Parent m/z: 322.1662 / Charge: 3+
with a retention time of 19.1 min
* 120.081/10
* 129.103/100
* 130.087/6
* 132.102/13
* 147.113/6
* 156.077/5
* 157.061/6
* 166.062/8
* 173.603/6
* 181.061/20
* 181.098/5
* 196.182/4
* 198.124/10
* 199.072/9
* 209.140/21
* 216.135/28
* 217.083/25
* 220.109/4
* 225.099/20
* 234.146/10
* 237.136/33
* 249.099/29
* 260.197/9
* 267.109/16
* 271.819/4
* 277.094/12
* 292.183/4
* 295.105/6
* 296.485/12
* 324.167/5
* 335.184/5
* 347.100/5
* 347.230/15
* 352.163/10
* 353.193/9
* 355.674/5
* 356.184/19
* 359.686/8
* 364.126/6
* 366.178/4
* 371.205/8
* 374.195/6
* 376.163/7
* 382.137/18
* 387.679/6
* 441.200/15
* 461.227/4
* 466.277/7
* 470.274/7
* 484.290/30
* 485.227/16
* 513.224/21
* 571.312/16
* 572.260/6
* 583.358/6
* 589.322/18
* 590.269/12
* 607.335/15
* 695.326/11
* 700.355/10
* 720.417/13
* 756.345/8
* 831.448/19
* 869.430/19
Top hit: DEHVHSKL - 0.99
Theoretical neutral mass: 963.4774 Da; Precursor error: -0.6 ppm; Bond coverage: 6 of 7; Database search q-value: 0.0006; Observed mass: 963.477 Da; Order taken from the database: D1-E2
Peak assignments: 132.102 [y1]; 260.197 [y2]; 347.230 [y3]; 484.290 [y4]; 583.358 [y5]; 292.183 [y5++]; 720.417 [y6]; 382.137 [b3]; 466.277 [y4-H2O]; 831.448 [y7-H2O]; 364.126 [b3-H2O]; 217.083 [a2]

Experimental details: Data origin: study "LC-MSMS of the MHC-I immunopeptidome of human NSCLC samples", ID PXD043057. In terms of species, the sample is from Homo sapiens. Experimental condition: material: lung tumor tissue; clinical group: non-small cell lung carcinoma; extract: MHC class I immunoprecipitation (W6/32), eluted peptides. No enzymatic digestion preceded the measurement of these peptides. What were the spectra measured on? orbitrap.